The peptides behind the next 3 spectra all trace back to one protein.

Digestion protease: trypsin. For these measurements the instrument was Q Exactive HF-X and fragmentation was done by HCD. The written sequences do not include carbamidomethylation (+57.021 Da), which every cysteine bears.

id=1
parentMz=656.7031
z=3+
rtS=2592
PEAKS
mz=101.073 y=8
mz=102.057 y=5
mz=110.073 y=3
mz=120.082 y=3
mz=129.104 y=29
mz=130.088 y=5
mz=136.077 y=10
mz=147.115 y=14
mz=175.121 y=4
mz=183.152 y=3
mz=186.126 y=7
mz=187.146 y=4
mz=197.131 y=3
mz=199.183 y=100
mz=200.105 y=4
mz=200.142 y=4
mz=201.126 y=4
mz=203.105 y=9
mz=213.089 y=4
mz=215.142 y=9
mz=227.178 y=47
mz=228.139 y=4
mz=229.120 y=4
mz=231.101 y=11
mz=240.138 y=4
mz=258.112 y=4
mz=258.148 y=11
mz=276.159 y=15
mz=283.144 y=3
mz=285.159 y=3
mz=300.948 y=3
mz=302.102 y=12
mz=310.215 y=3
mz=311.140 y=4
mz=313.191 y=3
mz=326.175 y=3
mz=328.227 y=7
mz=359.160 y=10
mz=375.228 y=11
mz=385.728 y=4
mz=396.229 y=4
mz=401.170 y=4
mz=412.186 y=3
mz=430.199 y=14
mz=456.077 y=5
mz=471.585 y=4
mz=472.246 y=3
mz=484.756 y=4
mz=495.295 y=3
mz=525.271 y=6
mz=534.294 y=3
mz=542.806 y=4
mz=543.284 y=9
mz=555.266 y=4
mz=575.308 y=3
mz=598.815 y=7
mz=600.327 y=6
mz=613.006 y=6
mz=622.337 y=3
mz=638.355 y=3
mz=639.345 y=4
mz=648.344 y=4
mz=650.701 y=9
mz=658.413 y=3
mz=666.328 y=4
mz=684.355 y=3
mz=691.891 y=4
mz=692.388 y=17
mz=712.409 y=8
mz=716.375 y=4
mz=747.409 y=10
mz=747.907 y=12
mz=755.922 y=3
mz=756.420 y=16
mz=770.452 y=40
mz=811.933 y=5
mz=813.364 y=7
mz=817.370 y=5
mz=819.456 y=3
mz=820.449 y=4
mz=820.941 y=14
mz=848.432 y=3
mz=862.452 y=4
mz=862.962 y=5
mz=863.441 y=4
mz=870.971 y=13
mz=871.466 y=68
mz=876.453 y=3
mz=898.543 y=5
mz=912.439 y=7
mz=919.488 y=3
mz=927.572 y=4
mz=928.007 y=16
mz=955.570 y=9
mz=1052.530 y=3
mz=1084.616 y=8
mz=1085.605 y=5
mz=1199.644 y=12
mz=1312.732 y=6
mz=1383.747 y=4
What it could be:
  ILTEQALN(deam)EGKPANIVEK - confident
Interpreted peaks: imm. Q at 101.07, imm. E at 102.06, y1-H2O at 129.10, y1-NH3 at 130.09, y1 at 147.12, int GK at 186.13, int LT-CO at 187.15, int LT-H2O at 197.13, a2 at 199.18, int QA at 200.11, int NI-CO at 200.14, int LN(deam)-CO at 201.13, int TE-CO at 203.11, int TE-H2O at 213.09, int LT at 215.14, b2 at 227.18, int NI at 228.14, int LN(deam) at 229.12, int TE at 231.10, int EQ at 258.11, y2-H2O at 258.15, y2 at 276.16, int PAN at 283.14, int N(deam)EG at 302.10, b3-H2O at 310.22, int QAL at 313.19, b3 at 328.23, int TEQ at 359.16, y3 at 375.23, y7^2 at 385.73, int PANI at 396.23, int TEQA at 430.20, int LTEQ at 472.25, y10-NH3^2 at 534.29, y10^2 at 542.81, y11^2 at 600.33, b6-H2O at 638.36, b6-NH3 at 639.35, precursor-H2O^3 at 650.70, y13^2 at 692.39, y14-H2O^2 at 747.41, y14-NH3^2 at 747.91, y14^2 at 756.42, y7 at 770.45, y15-H2O^2 at 811.93, y15^2 at 820.94, y16-H2O^2 at 862.45, y16-NH3^2 at 862.96, y16^2 at 871.47, y8 at 898.54, y17-NH3^2 at 919.49, y17^2 at 928.01, y9 at 955.57, b10-H2O at 1052.53, y10 at 1084.62, y11 at 1199.64, y12 at 1312.73

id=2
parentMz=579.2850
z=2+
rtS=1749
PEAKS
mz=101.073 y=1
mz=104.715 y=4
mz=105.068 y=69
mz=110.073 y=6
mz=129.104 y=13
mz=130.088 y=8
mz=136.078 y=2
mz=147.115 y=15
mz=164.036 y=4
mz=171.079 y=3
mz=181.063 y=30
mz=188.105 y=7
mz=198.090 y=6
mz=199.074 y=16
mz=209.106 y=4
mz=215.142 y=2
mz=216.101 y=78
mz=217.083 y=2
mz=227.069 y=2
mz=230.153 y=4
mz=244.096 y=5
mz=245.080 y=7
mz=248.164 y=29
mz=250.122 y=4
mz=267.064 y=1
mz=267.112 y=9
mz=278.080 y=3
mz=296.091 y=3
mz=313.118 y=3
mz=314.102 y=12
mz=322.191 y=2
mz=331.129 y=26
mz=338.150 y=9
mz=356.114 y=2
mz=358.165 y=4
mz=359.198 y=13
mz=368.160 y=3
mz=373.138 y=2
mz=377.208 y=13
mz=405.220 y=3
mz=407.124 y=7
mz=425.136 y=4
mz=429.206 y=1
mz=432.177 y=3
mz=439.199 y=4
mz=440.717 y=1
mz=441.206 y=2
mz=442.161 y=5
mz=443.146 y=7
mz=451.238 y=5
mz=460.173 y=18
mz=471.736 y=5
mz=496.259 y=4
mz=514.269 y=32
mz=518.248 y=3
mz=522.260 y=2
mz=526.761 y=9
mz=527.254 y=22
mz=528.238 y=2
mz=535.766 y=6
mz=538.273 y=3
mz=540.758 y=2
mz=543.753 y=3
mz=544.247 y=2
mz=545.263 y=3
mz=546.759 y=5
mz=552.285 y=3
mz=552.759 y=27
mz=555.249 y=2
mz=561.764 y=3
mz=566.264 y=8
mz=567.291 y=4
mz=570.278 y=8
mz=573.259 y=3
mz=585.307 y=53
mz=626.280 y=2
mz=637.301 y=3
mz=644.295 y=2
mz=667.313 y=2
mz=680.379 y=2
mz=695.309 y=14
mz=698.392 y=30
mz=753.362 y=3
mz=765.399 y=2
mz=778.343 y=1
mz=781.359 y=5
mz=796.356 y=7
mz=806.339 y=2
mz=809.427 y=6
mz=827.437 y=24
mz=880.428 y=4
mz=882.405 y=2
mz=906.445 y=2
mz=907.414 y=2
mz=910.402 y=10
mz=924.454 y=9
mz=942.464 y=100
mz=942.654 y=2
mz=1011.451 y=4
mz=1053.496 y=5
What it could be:
  SQDEIAHETK - confident
Interpreted peaks: imm. Q at 101.07, imm. H at 110.07, y1-H2O at 129.10, y1-NH3 at 130.09, y1 at 147.12, a2 at 188.11, b2-H2O at 198.09, b2-NH3 at 199.07, int AH at 209.11, b2 at 216.10, int DE-CO at 217.08, int DE-H2O at 227.07, y2-H2O at 230.15, int QD at 244.10, int DE at 245.08, y2 at 248.16, int HE at 267.11, b3-H2O at 313.12, b3-NH3 at 314.10, int IAH at 322.19, b3 at 331.13, int AHE at 338.15, int DEI at 358.17, y3-H2O at 359.20, int HET at 368.16, int QDE at 373.14, y3 at 377.21, y7-H2O^2 at 405.22, int DEIA at 429.21, a4 at 432.18, int AHET at 439.20, b4-H2O at 442.16, b4-NH3 at 443.15, int EIAH at 451.24, b4 at 460.17, y8^2 at 471.74, y4-H2O at 496.26, y4 at 514.27, y9-H2O^2 at 526.76, y9-NH3^2 at 527.25, y9^2 at 535.77, a5 at 545.26, b5-H2O at 555.25, y5-H2O at 567.29, precursor-H2O^2 at 570.28, b5 at 573.26, y5 at 585.31, b6-H2O at 626.28, b6 at 644.30, y6-H2O at 680.38, y6 at 698.39, a7 at 753.36, b7 at 781.36, y7-H2O at 809.43, y7 at 827.44, a8 at 882.41, b8 at 910.40, y8-H2O at 924.45, y8 at 942.46, b9 at 1011.45, y9-NH3 at 1053.50

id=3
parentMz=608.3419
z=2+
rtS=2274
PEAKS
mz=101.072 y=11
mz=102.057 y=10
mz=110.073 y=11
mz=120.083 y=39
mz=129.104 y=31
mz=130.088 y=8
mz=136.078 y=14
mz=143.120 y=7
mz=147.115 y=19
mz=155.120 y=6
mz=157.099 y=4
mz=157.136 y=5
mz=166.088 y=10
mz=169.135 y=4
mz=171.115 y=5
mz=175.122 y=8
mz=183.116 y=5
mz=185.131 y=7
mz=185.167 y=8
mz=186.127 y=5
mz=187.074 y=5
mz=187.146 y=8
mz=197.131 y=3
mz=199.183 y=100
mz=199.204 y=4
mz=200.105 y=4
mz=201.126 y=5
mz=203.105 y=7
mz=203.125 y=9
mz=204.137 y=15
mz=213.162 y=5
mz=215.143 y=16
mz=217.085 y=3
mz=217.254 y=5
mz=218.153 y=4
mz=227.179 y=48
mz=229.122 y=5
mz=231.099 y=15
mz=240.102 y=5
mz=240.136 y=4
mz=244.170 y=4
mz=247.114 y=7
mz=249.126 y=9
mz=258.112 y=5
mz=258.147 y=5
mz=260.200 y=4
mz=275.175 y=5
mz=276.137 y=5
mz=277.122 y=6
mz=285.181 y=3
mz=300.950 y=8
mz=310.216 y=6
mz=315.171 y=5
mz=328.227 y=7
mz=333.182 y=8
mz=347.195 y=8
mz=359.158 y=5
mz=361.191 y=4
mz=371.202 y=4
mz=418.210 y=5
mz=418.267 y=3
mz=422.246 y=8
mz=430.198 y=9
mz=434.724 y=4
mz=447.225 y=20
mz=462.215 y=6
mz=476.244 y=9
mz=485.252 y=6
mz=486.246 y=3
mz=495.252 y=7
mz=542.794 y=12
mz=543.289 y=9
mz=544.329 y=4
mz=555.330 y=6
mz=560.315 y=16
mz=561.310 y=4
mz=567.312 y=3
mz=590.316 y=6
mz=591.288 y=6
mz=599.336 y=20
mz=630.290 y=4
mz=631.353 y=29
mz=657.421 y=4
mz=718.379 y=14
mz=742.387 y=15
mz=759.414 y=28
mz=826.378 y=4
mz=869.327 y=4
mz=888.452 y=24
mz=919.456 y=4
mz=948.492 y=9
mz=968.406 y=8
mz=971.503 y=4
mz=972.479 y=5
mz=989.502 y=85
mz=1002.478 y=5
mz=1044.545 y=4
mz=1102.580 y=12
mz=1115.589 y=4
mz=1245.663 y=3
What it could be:
  ILTEQALNEGK - confident
Interpreted peaks: imm. Q at 101.07, imm. E at 102.06, y1-H2O at 129.10, y1-NH3 at 130.09, y1 at 147.12, int AL-CO at 157.14, int AL at 185.13, y2-H2O at 186.13, int EG at 187.07, int LT-CO at 187.15, int LT-H2O at 197.13, a2 at 199.18, int QA at 200.11, int TE-CO at 203.11, y2 at 204.14, int LT at 215.14, b2 at 227.18, int TE at 231.10, int EQ-H2O at 240.10, int EQ at 258.11, b3-H2O at 310.22, y3-H2O at 315.17, b3 at 328.23, y3 at 333.18, int TEQ at 359.16, y7-H2O^2 at 371.20, y4-NH3 at 430.20, y4 at 447.23, y9-H2O^2 at 486.25, y9^2 at 495.25, y10-H2O^2 at 542.79, y5-NH3 at 543.29, y5 at 560.32, precursor-H2O^2 at 599.34, y6 at 631.35, y7-NH3 at 742.39, y7 at 759.41, y8 at 888.45, y9-H2O at 971.50, y9-NH3 at 972.48, y9 at 989.50, y10 at 1102.58

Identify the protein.
Elongation factor Ts (tsf, A0AAW9JZS4, Carnobacterium maltaromaticum).

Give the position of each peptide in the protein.
SQDEIAHETK (198-207), ILTEQALNEGK (208-218), ILTEQALNEGKPANIVEK (208-225).

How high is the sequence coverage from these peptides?
28 out of 293 residues (10%).